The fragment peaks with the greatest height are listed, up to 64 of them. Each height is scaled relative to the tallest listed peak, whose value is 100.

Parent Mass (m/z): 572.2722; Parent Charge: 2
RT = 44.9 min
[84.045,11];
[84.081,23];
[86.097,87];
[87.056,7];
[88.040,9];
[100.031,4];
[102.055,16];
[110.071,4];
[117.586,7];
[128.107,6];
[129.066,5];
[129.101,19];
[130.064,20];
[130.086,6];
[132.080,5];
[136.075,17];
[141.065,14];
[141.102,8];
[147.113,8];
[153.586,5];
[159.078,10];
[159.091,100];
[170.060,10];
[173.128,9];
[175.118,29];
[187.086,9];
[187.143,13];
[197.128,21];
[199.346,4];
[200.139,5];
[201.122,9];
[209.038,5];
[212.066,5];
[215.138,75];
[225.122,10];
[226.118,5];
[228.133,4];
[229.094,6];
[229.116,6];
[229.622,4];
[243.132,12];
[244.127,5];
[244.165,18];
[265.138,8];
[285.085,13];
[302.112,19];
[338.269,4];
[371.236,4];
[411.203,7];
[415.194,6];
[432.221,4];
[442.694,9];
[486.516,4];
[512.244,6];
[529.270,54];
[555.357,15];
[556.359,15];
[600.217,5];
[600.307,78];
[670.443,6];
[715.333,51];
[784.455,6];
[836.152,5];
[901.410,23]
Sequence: ELWDAPQER
Posterior probability: 99%
Runners-up: -
Modified residues: none; Elemental formula: C50H74N14O17; Theoretical neutral mass: 1142.5356 Da; Intensity explained: 62%; Bonds covered: 6 of 8; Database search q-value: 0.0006; Source protein: Light-independent protochlorophyllide reductase subunit B-like C-terminal domain-containing protein (NITMOv2_0362, A0A0K2G763); Protein's organism: Nitrospira moscoviensis; Measured neutral mass: 1142.530 Da
Fragment assignments: 175.118 (y1); 432.221 (y3); 529.270 (y4); 265.138 (y4++); 600.307 (y5); 715.333 (y6); 901.410 (y7); 243.132 (b2); 415.194 (y3-NH3); 512.244 (y4-NH3); 442.694 (y7-NH3++); 225.122 (b2-H2O); 411.203 (b3-H2O); 102.055 (a1); 215.138 (a2); 226.118 (internal PQ); 302.112 (internal WD); 84.045 (imm(E-H2O)); 86.097 (imm(L/I)); 88.040 (imm(D)); 159.091 (imm(W))

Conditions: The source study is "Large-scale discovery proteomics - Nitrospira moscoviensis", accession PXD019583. The sample analysed here came from Nitrospira moscoviensis. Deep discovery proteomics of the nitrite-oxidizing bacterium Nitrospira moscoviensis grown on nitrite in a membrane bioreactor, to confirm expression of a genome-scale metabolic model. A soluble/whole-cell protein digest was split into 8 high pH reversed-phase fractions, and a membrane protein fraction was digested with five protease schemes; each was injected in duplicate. Experimental condition: run type: fraction series; strain: M-1; genome: NZ_CP011801.1; material: cells; medium: NOB mineral salts medium with nitrite; setting: membrane bioreactor, steady state; extract: soluble protein fraction, high pH reversed-phase fractionated; fraction: high pH fraction 2. Enzyme used for proteolysis: trypsin. Acquisition was done on Q Exactive.